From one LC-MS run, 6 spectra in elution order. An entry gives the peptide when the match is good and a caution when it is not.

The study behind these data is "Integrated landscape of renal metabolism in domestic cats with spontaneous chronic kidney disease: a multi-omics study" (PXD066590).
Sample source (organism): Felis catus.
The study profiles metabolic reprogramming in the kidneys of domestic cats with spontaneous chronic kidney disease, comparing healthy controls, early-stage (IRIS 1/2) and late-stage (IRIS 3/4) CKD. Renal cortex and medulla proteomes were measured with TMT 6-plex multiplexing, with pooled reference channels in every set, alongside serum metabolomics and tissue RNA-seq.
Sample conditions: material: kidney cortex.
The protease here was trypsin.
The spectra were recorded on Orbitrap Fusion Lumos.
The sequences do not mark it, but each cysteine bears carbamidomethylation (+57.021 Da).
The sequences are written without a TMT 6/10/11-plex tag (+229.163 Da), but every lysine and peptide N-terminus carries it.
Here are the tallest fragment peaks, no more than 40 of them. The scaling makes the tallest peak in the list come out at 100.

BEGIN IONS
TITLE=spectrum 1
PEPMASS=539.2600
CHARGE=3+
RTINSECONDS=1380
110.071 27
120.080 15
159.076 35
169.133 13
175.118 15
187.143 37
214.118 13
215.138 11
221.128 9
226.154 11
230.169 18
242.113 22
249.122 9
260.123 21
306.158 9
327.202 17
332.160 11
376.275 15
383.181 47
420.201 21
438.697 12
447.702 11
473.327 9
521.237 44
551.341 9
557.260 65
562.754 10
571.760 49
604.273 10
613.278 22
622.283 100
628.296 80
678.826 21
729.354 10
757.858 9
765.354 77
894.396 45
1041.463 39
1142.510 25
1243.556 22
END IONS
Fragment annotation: no assignments
Proposed sequence: not identified

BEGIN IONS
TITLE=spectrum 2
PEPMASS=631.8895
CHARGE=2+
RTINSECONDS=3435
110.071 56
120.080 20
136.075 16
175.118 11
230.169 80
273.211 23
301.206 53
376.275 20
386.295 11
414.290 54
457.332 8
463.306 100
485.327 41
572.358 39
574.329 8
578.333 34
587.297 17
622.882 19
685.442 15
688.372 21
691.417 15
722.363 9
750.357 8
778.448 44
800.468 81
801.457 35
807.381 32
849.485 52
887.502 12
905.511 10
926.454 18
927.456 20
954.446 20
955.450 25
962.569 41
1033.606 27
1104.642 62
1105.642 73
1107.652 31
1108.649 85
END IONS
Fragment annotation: no assignments
Proposed sequence: no peptide assigned

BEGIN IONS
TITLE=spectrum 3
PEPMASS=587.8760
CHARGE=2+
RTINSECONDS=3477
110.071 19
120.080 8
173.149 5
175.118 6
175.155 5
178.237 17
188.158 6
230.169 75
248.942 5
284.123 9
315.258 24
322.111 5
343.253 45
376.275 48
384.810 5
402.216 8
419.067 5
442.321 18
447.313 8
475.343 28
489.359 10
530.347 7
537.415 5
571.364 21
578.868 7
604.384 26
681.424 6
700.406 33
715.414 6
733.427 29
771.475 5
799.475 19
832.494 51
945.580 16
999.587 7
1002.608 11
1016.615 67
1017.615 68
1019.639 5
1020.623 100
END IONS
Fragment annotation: no assignments
Proposed sequence: unknown

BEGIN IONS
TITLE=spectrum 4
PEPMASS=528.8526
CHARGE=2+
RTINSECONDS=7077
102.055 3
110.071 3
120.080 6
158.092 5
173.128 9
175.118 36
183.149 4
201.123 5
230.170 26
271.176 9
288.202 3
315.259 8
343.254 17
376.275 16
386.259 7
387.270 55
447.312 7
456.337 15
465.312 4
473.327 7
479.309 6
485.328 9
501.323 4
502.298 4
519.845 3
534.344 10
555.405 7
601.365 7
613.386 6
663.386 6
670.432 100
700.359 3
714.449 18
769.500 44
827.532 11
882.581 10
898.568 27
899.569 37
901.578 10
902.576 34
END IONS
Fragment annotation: {"y1": 175.118, "y2": 288.202, "y3": 387.270, "y4": 502.298, "y5": 601.365, "y6": 714.449, "b1": 343.254, "b2": 456.337, "b3": 555.405, "b4": 670.432, "b5": 769.500, "b6": 882.581, "y1-NH3": 158.092, "y2-NH3": 271.176, "a1": 315.259, "parent-H2O++": 519.845, "cleaved tag": 230.170}
Proposed sequence: LIVDVIR (90%)
Modifications: only the fixed ones
Matched intensity: 61%
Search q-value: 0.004
Stretches of unproven order: none

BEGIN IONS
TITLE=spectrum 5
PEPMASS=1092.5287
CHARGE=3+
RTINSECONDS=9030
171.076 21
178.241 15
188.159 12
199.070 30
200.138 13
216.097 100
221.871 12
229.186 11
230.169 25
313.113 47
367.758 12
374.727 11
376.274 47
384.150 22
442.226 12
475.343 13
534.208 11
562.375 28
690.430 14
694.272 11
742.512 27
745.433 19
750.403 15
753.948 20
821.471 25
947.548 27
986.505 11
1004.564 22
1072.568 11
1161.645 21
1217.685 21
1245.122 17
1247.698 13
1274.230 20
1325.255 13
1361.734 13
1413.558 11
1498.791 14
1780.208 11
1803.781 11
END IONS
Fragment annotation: no assignments
Proposed sequence: unidentified

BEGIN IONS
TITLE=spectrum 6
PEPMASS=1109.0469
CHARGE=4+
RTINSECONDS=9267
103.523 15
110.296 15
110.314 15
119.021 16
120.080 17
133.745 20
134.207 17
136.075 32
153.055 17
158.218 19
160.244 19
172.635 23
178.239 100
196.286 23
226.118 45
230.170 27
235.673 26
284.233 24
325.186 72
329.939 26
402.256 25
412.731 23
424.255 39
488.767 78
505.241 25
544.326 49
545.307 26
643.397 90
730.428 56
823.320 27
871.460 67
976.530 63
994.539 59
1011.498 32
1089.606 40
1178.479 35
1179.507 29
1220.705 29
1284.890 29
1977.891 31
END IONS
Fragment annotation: no assignments
Proposed sequence: no reliable match